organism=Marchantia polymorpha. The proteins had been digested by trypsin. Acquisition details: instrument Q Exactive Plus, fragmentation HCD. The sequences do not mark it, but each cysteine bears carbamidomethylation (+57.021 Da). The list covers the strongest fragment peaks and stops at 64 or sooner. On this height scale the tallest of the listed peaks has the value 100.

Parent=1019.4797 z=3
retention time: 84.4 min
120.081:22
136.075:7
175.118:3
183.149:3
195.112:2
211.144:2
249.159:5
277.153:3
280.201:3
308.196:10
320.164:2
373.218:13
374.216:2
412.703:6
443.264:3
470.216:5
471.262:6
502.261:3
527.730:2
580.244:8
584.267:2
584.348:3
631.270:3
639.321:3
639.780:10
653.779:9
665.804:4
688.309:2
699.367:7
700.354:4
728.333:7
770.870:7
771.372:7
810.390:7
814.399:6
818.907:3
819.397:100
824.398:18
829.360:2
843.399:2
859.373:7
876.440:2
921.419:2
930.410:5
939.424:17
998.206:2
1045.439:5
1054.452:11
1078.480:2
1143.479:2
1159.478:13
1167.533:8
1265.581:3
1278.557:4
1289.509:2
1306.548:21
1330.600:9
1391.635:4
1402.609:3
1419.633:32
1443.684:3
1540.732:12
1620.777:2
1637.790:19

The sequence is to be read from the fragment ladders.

The precursor at m/z 1019.4797, charge 3+, has a neutral mass of 3055.417 Da.

With water plus a proton (19.018) as the starting point, the y ladder from the C-terminus reads:
y1 175.118: +156.100 = R
y3 373.218: +198.100 = perhaps P + T (order unknown)
y4 502.261: +129.043 = E
y5 639.321: +137.060 = H
y7 824.398: +185.077 = perhaps A + N, or G + Q (order unknown)
y8 939.424: +115.026 = possibly D
y9 1054.452: +115.028 = D
y10 1167.533: +113.081 = L/I
y11 1330.600: +163.067 = Y
y12 1443.684: +113.084 = L/I
y13 1540.732: +97.048 = P
y14 1637.790: +97.058 = P
Whole peptide (MH+) minus the last y ion: 1418.63 = a stretch of undetermined residues

b ions read from the N-terminal end; the starting point is a proton (1.007):
b2 277.153: +276.146 = perhaps L/I + Y (order unknown)
b 728.333: +451.180 = a stretch of undetermined residues
b 859.373: +131.040 = M
b 930.410: +71.037 = A
b 1045.439: +115.029 = D
b 1159.478: +114.039 = N
b 1306.548: +147.070 = F
b 1419.633: +113.085 = L/I

These singly charged ions give only part of the sequence: [276.146][451.180]MADNFLPPLYLD[115.026][185.077]HE[198.100]R. Leu and Ile weigh the same, so both are written L.

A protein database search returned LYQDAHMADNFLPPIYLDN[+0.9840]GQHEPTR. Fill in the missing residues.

- LY: calculated 276.147, observed 276.146
- QDAH: calculated 451.182, observed 451.180
- N[+0.9840]: calculated 115.027, observed 115.026
- GQ: calculated 185.080, observed 185.077
- PT: calculated 198.100, observed 198.100
The whole peptide comes to 3055.413 Da, against 3055.417 measured.

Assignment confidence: 99%
Peaks accounted for:
imm(F): 120.081
imm(Y): 136.075
y1: 175.118
int LP-CO: 183.149
int PP: 195.112
int LP: 211.144
a2: 249.159
b2: 277.153
int LPP: 308.196
y5++: 320.164
y3: 373.218
y7++: 412.703
y8++: 470.216
y4: 502.261
y9++: 527.730
b10++: 580.244
y10++: 584.267
y5: 639.321
b11++: 653.779
y11++: 665.804
int PPIYLD: 699.367
b6: 728.333
y13++: 770.870
y13++ isotope: 771.372
y14-H2O++: 810.390
y14++: 819.397
y7: 824.398
b7: 859.373
y8-H2O: 921.419
b8: 930.410
y8: 939.424
b9: 1045.439
y9: 1054.452
b10: 1159.478
y10: 1167.533
a11: 1278.557
b11: 1306.548
y11: 1330.600
a12: 1391.635
b12-NH3: 1402.609
b12: 1419.633
y12: 1443.684
y13: 1540.732
y14: 1637.790